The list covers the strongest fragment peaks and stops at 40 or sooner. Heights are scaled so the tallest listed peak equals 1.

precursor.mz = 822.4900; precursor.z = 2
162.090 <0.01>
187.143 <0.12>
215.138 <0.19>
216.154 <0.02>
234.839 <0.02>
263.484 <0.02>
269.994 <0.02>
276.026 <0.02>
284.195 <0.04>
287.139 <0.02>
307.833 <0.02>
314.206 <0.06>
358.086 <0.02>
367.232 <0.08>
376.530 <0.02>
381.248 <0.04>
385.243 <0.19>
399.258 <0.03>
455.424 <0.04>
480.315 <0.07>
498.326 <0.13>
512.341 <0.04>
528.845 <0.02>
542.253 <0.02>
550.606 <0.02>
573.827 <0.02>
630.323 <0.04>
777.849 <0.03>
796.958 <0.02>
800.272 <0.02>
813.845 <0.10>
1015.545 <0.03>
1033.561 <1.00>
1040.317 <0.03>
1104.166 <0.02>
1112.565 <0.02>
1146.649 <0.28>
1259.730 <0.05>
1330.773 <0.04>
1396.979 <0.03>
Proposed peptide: TLVAILPAYLNALSGK, probability 0.90
Formula: C77H130N18O21 | Theoretical neutral mass: 1642.9658 Da | Mass error: -0.2 ppm | Matched intensity: 78% | Bonds covered: 5 of 15 | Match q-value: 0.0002 | Precursor neutral mass: 1642.965 Da
Identified fragments:
162.090 <0.01> <?>
187.143 <0.12> <a2>
215.138 <0.19> <b2>
216.154 <0.02> <?>
234.839 <0.02> <?>
263.484 <0.02> <?>
269.994 <0.02> <?>
276.026 <0.02> <?>
284.195 <0.04> <internal LVA>
287.139 <0.02> <?>
307.833 <0.02> <?>
314.206 <0.06> <b3>
358.086 <0.02> <?>
367.232 <0.08> <b4-H2O>
376.530 <0.02> <?>
381.248 <0.04> <?>
385.243 <0.19> <b4>
399.258 <0.03> <?>
455.424 <0.04> <?>
480.315 <0.07> <b5-H2O>
498.326 <0.13> <b5>
512.341 <0.04> <?>
528.845 <0.02> <?>
542.253 <0.02> <?>
550.606 <0.02> <?>
573.827 <0.02> <y11++>
630.323 <0.04> <internal PAYLNA>
777.849 <0.03> <?>
796.958 <0.02> <?>
800.272 <0.02> <?>
813.845 <0.10> <?>
1015.545 <0.03> <y10-H2O>
1033.561 <1.00> <y10>
1040.317 <0.03> <?>
1104.166 <0.02> <?>
1112.565 <0.02> <?>
1146.649 <0.28> <y11>
1259.730 <0.05> <y12>
1330.773 <0.04> <y13>
1396.979 <0.03> <?>

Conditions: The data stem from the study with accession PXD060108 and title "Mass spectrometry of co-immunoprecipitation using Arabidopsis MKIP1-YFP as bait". The biological source of the sample is Arabidopsis thaliana. Experimental condition: strain: Col-0; extract: anti-YFP co-immunoprecipitate. Cleaved with trypsin. The data come from Q Exactive. The peak lists were processed by MaxQuant, which moves fragments of known charge to their 1+ m/z.